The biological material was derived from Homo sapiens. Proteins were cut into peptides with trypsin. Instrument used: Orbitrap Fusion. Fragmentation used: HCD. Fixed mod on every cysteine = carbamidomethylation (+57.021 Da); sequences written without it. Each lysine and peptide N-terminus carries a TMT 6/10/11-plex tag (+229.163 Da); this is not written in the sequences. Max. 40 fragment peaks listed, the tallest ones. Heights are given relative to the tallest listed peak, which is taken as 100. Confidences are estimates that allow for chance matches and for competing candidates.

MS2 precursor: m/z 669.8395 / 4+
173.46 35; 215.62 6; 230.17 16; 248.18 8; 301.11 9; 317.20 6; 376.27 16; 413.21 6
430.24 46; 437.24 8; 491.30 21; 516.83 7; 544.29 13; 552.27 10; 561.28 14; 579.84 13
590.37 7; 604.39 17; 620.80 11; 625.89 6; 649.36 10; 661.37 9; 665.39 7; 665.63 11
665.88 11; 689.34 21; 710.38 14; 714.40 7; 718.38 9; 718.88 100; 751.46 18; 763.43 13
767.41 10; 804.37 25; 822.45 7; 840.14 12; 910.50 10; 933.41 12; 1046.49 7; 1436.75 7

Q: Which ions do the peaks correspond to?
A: y4 at 430.24, y4²⁺ at 215.62, y5 at 561.28, y7 at 689.34, y8 at 804.37, y9 at 933.41, y10 at 1046.49, y12²⁺ at 620.80, b1 at 317.20, b6²⁺ at 579.84, b7²⁺ at 661.37, b8 at 1436.75, b8²⁺ at 718.88, b9²⁺ at 767.41, y4-NH3 at 413.21, int(PPLE) at 437.24, int(PPLED) at 552.27, cleaved tag at 230.17

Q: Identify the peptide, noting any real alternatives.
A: SPWSNKYDPPLEDGAMPSAR
ID confidence: very strong, 99%

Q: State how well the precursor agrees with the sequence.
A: -4.9 ppm, based on a calculated m/z of 669.8428.

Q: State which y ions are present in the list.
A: y4, y5, y7, y8, y9, y10 and y12.

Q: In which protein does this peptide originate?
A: F-actin-capping protein subunit beta (CAPZB, P47756), residues 73 to 92.

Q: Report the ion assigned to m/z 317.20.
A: The ion b1 gives the peak at m/z 317.20; it corresponds to the first residue (S), charge 1+.